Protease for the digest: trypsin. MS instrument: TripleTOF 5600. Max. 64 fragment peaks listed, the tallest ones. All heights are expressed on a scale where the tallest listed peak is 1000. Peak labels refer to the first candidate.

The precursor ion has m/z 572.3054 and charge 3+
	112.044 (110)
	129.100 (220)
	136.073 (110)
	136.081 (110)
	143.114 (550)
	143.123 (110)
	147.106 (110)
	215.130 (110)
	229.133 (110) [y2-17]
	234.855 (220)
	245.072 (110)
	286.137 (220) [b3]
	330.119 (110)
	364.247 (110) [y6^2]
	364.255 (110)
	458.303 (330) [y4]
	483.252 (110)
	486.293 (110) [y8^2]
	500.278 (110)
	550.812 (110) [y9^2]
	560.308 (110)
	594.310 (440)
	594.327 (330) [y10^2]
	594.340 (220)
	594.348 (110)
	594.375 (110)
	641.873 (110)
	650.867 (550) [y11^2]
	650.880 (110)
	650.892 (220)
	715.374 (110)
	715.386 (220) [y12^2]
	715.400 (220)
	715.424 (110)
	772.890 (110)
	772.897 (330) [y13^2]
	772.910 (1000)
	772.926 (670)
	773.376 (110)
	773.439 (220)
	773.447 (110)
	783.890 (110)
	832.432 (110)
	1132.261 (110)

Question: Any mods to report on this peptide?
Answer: None to report.

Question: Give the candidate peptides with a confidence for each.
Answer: GLDELSEEDRLIVAR
Confidence in the match: firm, 99%

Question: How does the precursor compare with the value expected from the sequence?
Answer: The calculated value is m/z 572.3039, and the resulting error is +2.7 ppm.